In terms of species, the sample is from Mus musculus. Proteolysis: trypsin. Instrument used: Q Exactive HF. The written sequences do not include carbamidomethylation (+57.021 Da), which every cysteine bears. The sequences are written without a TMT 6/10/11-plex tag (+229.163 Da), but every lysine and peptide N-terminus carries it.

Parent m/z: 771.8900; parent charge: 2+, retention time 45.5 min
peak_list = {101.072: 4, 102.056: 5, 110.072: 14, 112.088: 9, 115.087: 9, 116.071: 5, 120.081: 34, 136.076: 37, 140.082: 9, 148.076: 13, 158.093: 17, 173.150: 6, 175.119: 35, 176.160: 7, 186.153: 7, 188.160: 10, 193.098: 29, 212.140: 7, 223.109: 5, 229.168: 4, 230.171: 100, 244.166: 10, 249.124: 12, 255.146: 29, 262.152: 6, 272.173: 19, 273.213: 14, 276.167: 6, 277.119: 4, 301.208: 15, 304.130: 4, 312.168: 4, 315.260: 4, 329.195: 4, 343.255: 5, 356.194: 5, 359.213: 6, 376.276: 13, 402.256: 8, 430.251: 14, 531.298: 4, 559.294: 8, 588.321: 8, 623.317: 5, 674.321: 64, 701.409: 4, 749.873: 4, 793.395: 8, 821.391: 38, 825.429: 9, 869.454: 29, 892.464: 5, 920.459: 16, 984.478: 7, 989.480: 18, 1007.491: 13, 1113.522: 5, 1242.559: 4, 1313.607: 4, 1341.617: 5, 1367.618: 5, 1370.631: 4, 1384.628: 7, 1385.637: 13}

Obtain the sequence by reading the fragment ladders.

Precursor (2+) at m/z 771.8900: neutral mass 1541.765 Da.

y ions read from the C-terminal end; the starting point is water plus a proton (19.018):
y1 175.119: +156.101 = R
y2 272.173: +97.054 = P
y? 623.317: +351.144 = residues left unassigned
y? 869.454: +246.137 = maybe F + V; order not shown
y? 984.478: +115.024 = D
y? 1113.522: +129.044 = E
y? 1242.559: +129.037 = E
End of the y ladder to MH+: 300.21 = A with the terminal +229.16

Series: b; read from: N-terminus; start: a proton (1.007):
b1 301.208: +300.201 = A with the terminal +229.16
b2 430.251: +129.043 = E
b3 559.294: +129.043 = E
b4 674.321: +115.027 = D
b5 821.391: +147.070 = F
b6 920.459: +99.068 = V
b7 1007.491: +87.032 = S

Joining the ladders at b 1007.491 and y 272.173: 264.12 = maybe T + Y; order not shown

Sequence with mass gaps: AEEDFVS{264.12}PR.

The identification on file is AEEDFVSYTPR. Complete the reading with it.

- YT: calculated 264.111, observed 264.12
Whole peptide: calculated 1541.756 Da, measured 1541.765.

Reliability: 99%
Peak annotations:
* 175.119 = y1
* 272.173 = y2
* 623.317 = y5
* 869.454 = y7
* 984.478 = y8
* 1113.522 = y9
* 1242.559 = y10
* 301.208 = b1
* 430.251 = b2
* 559.294 = b3
* 674.321 = b4
* 821.391 = b5
* 920.459 = b6
* 1007.491 = b7
* 158.093 = y1-17
* 255.146 = y2-17
* 356.194 = y3-17
* 989.480 = b7-18
* 273.213 = a1
* 402.256 = a2
* 531.298 = a3
* 793.395 = a5
* 892.464 = a6
* 102.056 = imm E
* 112.088 = imm R-17
* 120.081 = imm F
* 136.076 = imm Y
* 230.171 = intact tag